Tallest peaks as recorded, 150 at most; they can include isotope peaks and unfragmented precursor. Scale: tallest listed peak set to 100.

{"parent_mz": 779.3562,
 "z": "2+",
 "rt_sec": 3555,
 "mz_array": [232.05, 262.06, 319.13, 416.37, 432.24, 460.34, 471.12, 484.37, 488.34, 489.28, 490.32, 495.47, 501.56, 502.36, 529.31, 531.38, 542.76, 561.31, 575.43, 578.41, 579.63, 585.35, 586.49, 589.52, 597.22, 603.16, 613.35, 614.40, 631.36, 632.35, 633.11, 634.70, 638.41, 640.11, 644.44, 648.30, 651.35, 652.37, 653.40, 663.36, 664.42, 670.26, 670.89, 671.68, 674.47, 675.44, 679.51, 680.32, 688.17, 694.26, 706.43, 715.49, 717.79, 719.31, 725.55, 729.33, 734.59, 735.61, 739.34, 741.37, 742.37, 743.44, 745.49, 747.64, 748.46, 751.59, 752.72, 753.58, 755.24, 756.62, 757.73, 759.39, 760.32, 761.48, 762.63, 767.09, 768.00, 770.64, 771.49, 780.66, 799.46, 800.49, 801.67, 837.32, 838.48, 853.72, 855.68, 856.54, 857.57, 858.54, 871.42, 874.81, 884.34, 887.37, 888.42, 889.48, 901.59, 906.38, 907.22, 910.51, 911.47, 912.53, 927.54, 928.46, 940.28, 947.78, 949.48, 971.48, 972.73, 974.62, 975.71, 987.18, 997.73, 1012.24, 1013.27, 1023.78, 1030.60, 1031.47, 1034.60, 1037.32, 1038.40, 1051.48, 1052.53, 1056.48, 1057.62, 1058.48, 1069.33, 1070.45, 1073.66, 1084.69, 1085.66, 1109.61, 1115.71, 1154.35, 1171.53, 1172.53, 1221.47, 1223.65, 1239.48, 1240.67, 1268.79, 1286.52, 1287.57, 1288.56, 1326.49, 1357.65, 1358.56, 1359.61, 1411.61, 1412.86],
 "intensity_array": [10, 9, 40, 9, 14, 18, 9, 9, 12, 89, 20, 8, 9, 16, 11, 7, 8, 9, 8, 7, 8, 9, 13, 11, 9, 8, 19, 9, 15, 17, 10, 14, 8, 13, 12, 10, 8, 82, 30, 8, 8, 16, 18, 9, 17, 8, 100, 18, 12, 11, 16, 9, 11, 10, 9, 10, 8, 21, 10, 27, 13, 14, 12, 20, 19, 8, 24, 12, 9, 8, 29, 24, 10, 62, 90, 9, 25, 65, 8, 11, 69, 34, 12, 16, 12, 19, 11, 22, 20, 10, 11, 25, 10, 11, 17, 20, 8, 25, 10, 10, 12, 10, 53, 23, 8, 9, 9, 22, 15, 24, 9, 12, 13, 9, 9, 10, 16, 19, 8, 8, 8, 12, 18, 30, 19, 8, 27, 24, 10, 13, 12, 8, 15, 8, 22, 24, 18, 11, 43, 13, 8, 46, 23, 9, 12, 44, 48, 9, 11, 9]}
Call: SLADDEQFYGLGDK (99%)
Modified residues: none
Chemical formula: C68H100N16O26
Calculated monoisotopic mass: 1556.6995 Da
Mass error: -1.0 ppm
Explained intensity: 38%
Bond coverage: 12 of 13
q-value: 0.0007
Stretches of unproven order: S1-L2
Matched peaks: 262.06 y2+, 319.13 y3+, 432.24 y4+, 489.28 y5+, 490.32 y5+ 13C, 502.36 b5+, 603.16 a6+, 631.36 b6+, 652.37 y6+, 653.40 y6+ 13C, 679.51 y12++, 759.39 b7+, 760.32 b7+ 13C, 770.64 parent-H2O++, 799.46 y7+, 800.49 y7+ 13C, 888.42 b8-H2O+, 906.38 b8+, 907.22 b8+ 13C, 927.54 y8+, 928.46 y8+ 13C, 1051.48 b9-H2O+, 1056.48 y9+, 1057.62 y9+ 13C, 1171.53 y10+, 1239.48 b11+, 1240.67 b11+ 13C, 1286.52 y11+, 1287.57 y11+ 13C, 1357.65 y12+, 1411.61 b13+

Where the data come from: Proteolysis: trypsin. Instrument used: LTQ Orbitrap Velos. Fragmentation used: CID. Expect fragment mass errors of up to 0.5 m/z.